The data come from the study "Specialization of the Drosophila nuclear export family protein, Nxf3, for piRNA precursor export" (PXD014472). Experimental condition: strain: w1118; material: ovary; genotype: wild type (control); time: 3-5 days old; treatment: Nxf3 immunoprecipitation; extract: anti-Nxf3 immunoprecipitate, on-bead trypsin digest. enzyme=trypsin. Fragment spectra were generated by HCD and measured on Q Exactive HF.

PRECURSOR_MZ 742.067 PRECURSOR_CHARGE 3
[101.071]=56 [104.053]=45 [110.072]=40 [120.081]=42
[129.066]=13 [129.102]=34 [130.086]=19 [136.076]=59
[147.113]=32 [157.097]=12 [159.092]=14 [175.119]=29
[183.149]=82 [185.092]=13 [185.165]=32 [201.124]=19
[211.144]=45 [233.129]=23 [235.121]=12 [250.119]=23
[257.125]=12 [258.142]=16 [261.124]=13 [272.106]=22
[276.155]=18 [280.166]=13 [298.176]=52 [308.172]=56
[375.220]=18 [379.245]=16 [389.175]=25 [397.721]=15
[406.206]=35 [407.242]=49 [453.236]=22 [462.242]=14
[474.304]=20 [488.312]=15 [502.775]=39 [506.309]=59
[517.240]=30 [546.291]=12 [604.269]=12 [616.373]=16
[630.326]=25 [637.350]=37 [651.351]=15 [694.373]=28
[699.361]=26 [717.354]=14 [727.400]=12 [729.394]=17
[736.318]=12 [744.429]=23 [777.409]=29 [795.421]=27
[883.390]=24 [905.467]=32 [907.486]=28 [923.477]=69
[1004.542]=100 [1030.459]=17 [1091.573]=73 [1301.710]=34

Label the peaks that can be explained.
y1 +K (147.11), y2 +E (276.16), y3 +V (375.22), y4 +L (488.31), y5 +Q (616.37), y6 +Q (744.43), y7 +Y (907.49), y8 +P (1004.54), y8^2+ (502.78), y9 +S (1091.57), y9^2+ (546.29), y11 +PL (1301.71), b3 +LGH (308.17), b4 +V (407.24), b5 +V (506.31), b6 +M (637.35), b7 +G (694.37), b8 +T (795.42), b9 +Q (923.48), b9^2+ (462.24), y1-H2O (129.10), y1-NH3 (130.09), y2-H2O (258.14), y6-NH3 (727.40), b8-H2O (777.41), b9-H2O (905.47), b9-H2O^2+ (453.24), a4 (379.25), SP-CO internal (157.10), PL-CO internal (183.15), SP internal (185.09), LS internal (201.12), PL internal (211.14), PY-CO internal (233.13), QQ internal (257.13), PY internal (261.12), PLS-H2O internal (280.17), PLS internal (298.18), PYQQ internal (517.24), PYQQL internal (630.33), PYQQLV internal (729.39), Imm-Q (101.07), Imm-M (104.05), Imm-H (110.07), Imm-Y (136.08)

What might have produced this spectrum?
LGHVVMGTQPLSPYQQLVEK
Estimated confidence: 99%

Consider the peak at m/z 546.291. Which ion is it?
Identity of m/z 546.291: y9^2+ - the last 9 residues (SPYQQLVEK), charge 2+.

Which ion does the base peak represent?
m/z 1004.542 is identified as y8, representing the last 8 residues (PYQQLVEK), charge 1+.

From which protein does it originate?
Eukaryotic translation initiation factor 3 subunit E (eIF3e, O77410), residues 382 to 401.